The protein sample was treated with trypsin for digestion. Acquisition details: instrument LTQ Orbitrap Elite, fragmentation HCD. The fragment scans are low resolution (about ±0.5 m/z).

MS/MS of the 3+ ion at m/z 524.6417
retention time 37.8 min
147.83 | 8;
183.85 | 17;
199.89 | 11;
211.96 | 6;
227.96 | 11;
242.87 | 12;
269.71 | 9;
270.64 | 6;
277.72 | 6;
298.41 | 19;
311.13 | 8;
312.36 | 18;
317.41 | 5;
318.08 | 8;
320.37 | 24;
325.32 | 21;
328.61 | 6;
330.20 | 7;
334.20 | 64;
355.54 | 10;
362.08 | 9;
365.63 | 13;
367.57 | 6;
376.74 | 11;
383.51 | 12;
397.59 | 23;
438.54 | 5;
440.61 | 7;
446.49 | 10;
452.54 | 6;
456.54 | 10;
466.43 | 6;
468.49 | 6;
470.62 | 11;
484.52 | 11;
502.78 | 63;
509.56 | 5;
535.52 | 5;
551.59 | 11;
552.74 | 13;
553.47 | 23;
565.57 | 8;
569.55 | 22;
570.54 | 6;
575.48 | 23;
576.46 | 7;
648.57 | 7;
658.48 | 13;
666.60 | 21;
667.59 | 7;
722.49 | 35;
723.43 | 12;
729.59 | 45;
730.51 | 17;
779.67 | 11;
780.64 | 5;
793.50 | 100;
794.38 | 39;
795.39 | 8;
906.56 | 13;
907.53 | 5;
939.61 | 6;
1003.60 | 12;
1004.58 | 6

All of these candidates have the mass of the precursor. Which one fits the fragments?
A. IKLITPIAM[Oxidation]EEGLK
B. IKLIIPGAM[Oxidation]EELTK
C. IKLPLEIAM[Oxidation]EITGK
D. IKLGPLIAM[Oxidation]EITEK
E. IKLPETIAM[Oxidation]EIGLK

The answer is A, IKLITPIAM[Oxidation]EEGLK. b and y ions with a match: 17 for A, 5 for B, 5 for C, 6 for D and 5 for E.

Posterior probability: 0.99
Fragment matches:
| m/z | ion |
|---|---|
| 793.50 | y7+ |
| 334.20 | b6++ |
| 729.59 | y13++ |
| 794.38 | y7+ isotope |
| 722.49 | y6+ |
| 575.48 | y5+ |
| 397.59 | y7++ |
| 569.55 | b5+ |
| 666.60 | b6+ |
| 906.56 | y8+ |
| 723.43 | y6+ isotope |
| 1003.60 | y9+ |
| 779.67 | b7+ |
| 551.59 | b5-H2O+ |
| 355.54 | b3+ |
| 446.49 | y4+ |
| 362.08 | y6++ |
| 667.59 | b6+ isotope |
| 576.46 | y5+ isotope |
| 570.54 | b5+ isotope |
| 468.49 | b4+ |
| 1004.58 | y9+ isotope |
| 317.41 | y3+ |
| 907.53 | y8+ isotope |
| 780.64 | b7+ isotope |